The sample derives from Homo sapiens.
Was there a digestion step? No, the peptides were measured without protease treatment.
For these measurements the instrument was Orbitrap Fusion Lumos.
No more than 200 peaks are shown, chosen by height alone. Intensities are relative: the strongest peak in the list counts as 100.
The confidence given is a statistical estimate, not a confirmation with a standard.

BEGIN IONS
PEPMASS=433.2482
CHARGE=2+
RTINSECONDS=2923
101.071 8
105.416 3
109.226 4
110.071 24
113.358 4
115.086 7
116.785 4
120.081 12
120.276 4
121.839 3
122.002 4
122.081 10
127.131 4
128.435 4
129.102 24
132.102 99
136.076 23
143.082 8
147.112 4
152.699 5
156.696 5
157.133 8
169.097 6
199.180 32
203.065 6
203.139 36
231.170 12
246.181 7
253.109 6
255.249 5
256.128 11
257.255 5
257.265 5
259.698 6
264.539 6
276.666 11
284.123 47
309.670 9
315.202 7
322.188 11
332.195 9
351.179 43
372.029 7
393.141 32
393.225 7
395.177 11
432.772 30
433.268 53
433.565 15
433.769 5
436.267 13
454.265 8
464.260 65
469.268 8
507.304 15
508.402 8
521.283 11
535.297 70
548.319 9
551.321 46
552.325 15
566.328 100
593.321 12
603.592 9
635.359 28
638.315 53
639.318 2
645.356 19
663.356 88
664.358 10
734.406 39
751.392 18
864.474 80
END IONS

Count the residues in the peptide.
9 amino acid residues.

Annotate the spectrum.
132.102 (y1 +L), 203.139 (y2 +A), 143.082 (b2 +AA), 351.179 (b4 +AH), 464.260 (b5 +L), 535.297 (b6 +A), 663.356 (b7 +Q), 635.359 (y6-NH3), 645.356 (b7-H2O), 115.086 (a2), 436.267 (a5), 507.304 (a6), 322.188 (AHL internal), 393.225 (AAHL internal), 101.071 (immonium Q), 110.071 (immonium H), 664.358 (b7 isotope)

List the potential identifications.
1) AAAHLAQAL 0.99

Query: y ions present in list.
y1 and y2.

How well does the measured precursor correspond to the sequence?
The m/z calculates to 433.2482, so the error is +0.1 ppm.